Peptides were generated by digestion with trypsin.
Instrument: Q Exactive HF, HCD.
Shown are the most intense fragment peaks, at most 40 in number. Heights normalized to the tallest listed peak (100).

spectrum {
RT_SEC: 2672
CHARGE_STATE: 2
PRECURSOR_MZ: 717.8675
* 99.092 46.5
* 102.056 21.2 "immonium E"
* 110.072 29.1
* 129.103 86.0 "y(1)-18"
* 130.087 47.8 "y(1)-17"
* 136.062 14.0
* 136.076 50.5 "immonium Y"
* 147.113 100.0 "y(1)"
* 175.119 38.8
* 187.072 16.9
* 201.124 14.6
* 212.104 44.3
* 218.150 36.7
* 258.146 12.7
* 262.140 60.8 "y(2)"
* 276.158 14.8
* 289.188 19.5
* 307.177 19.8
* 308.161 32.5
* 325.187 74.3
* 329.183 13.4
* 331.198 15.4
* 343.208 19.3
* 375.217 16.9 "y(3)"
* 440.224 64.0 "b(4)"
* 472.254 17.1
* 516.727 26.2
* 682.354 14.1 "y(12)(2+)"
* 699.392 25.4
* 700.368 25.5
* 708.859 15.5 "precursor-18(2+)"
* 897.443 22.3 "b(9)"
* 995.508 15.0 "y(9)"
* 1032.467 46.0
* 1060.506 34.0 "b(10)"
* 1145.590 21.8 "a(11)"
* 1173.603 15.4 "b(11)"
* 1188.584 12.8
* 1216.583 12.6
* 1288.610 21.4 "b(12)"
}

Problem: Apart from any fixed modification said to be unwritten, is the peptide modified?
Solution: No, nothing to report.

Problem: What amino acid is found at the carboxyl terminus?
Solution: K = lysine.

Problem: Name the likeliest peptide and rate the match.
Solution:
  APRDAVEGTYIDK (almost certain)

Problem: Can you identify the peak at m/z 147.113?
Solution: The signal at m/z 147.113 is annotated y(1): the last residue (K), charge 1+.

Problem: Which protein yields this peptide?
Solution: Small ribosomal subunit protein uS17 (rps-11, Q20206, Caenorhabditis elegans), residues 43 to 55.

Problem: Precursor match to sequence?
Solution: The calculated m/z comes out at 717.8648, for an error of +3.8 ppm.

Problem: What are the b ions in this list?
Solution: b4, b9, b10, b11 and b12.